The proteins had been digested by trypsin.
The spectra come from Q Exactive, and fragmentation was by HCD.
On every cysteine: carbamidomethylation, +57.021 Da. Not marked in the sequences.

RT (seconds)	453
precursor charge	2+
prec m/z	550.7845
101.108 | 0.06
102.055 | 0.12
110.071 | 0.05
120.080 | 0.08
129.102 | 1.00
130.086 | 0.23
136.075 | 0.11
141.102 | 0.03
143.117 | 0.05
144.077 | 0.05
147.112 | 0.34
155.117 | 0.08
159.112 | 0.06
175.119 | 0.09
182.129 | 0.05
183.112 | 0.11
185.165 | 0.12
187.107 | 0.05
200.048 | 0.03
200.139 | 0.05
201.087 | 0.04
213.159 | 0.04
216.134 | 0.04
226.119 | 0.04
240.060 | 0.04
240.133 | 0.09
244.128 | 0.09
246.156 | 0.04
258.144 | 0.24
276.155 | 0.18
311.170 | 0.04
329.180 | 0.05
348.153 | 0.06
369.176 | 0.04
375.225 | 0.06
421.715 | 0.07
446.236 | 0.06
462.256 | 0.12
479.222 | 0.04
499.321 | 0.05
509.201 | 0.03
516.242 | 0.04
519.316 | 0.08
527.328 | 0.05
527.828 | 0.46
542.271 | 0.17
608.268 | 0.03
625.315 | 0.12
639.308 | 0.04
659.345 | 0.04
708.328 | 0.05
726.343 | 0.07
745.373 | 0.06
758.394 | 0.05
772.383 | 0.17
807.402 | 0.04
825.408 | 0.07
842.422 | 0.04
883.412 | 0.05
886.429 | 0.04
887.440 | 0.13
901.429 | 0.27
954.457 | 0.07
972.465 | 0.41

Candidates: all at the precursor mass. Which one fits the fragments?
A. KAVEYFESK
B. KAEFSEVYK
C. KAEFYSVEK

C, that is, KAEFYSVEK.

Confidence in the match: firm, 99%
Assigned peaks: 129.102: y1-H2O, 972.465: y8, 147.112: y1, 901.429: y7, 258.144: y2-H2O, 130.086: y1-NH3, 276.155: y2, 542.271: prec-NH3^2, 772.383: y6, 102.055: immonium E, 462.256: y4, 625.315: y5, 183.112: b2-NH3, 136.075: immonium Y, 120.080: immonium F, 825.408: b7, 954.457: b8, 726.343: b6, 101.108: a1, 159.112: internal SV-CO, 375.225: y3, 348.153: internal AEF, 200.139: b2, 883.412: y7-H2O, 187.107: internal SV, 708.328: b6-H2O, 182.129: b2-H2O, 329.180: b3, 311.170: b3-H2O, 201.087: internal AE, 639.308: b5, 807.402: b7-H2O